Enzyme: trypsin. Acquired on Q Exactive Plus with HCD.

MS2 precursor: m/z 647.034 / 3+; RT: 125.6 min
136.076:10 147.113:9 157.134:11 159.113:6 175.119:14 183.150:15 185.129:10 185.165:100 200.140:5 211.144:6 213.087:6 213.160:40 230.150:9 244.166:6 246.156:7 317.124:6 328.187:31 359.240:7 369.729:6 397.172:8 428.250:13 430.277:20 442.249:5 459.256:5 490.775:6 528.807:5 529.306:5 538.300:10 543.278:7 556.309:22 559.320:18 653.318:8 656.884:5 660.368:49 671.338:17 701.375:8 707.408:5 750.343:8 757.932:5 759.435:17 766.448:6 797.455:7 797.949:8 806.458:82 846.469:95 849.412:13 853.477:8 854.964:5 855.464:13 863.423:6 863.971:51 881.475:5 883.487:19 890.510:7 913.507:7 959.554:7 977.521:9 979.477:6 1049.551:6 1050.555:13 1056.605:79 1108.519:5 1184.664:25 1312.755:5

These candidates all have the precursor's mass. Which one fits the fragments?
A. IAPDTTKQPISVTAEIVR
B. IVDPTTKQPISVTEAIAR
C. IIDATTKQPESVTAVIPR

Option B, IVDPTTKQPISVTEAIAR.

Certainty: 0.99
Fragment assignments:
* 157.13 = internal AI-CO
* 175.12 = y1
* 183.15 = internal PI-CO
* 185.13 = internal AI
* 185.17 = a2
* 211.14 = internal PI
* 213.09 = internal DP
* 213.16 = b2
* 230.15 = internal TK
* 246.16 = y2
* 328.19 = b3
* 359.24 = y3
* 428.25 = internal PTTK
* 430.28 = y4
* 442.25 = b8++
* 459.26 = internal TTKQ
* 490.78 = b9++
* 528.81 = y10++
* 529.31 = y10++ M+1
* 556.31 = internal PTTKQ
* 559.32 = y5
* 656.88 = y12++
* 660.37 = y6
* 707.41 = y13++
* 757.93 = y14++
* 759.44 = y7
* 797.46 = y15-H2O++
* 797.95 = y15-NH3++
* 806.46 = y15++
* 846.47 = y8
* 854.96 = y16-H2O++
* 855.46 = y16-NH3++
* 863.97 = y16++
* 883.49 = b8
* 913.51 = y17++
* 959.55 = y9
* 1056.61 = y10
* 1184.66 = y11
* 1312.76 = y12